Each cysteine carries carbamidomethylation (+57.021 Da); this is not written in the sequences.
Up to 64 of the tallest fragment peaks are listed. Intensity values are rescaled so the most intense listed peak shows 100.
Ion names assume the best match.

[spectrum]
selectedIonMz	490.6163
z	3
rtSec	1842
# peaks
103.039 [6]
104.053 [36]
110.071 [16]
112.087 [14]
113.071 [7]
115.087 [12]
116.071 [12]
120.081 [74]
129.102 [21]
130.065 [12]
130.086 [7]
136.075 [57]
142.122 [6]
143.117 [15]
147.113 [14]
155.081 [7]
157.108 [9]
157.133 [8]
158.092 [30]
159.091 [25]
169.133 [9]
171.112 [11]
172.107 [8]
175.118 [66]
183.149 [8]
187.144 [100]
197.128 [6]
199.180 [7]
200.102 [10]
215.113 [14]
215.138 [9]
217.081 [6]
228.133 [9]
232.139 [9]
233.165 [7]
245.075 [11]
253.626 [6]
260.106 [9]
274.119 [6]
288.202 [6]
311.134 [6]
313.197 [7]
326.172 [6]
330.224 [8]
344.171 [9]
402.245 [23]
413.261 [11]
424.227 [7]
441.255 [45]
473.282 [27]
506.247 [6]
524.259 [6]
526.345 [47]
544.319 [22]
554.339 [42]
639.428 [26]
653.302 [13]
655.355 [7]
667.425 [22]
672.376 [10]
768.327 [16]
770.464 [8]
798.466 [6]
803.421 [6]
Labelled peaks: 175.118 -> y1 +R | 232.139 -> y2 +G | 402.245 -> y4 +GL | 473.282 -> y5 +A | 544.319 -> y6 +A | 672.376 -> y7 +Q | 803.421 -> y8 +M | 313.197 -> b3 +RGV | 441.255 -> b4 +Q | 554.339 -> b5 +I | 667.425 -> b6 +L | 798.466 -> b7 +M | 157.108 -> y1-H2O | 158.092 -> y1-NH3 | 215.113 -> y2-NH3 | 655.355 -> y7-NH3 | 424.227 -> b4-NH3 | 413.261 -> a4 | 526.345 -> a5 | 639.428 -> a6 | 770.464 -> a7 | 200.102 -> internal AAG | 228.133 -> internal GLG | 104.053 -> Imm-M | 112.087 -> Imm-R-NH3
Sequence: RGVQILMQAAGLGR
Posterior probability: 0.99
PTMs: none
Formula: C62H112N22O17S
From protein: Solute carrier family 12 member 3 (SLC12A3, P55017)
Taxon: Homo sapiens
Observed mass: 1468.827 Da
Order not shown by the fragments: R1-V3, G11-L12

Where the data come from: The biological material was derived from Homo sapiens. Sample conditions: material: urinary exosomes. Digestion of the proteins employed trypsin. Fragmentation by HCD.